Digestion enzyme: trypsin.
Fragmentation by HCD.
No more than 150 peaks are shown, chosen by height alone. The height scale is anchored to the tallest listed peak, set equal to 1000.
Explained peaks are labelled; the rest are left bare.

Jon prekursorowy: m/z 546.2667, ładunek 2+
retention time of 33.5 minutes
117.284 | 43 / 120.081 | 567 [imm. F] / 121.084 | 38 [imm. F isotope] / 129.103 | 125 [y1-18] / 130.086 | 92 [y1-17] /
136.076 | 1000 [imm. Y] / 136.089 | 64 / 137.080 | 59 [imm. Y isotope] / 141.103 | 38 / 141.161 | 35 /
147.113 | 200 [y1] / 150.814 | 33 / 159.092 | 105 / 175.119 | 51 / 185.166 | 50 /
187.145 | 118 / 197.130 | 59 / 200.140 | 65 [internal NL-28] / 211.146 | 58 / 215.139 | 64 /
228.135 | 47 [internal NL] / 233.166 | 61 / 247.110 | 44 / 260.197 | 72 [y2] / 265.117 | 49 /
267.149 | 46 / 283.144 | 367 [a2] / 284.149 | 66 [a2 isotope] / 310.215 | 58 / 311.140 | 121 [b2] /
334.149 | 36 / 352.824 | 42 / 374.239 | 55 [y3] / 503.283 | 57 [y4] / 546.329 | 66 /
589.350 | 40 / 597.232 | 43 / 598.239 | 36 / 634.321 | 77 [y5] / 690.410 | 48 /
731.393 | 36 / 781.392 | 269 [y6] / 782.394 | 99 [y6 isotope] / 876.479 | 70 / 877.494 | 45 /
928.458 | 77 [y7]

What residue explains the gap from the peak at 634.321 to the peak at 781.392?
Taking the difference yields 147.071, in agreement with phenylalanine (F), residue mass 147.068.

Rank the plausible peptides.
1) YFFMENLK	very high

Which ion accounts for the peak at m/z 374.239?
For m/z 374.239, the assignment is y3: the last 3 residues (NLK), charge 1+.

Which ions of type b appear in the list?
b2.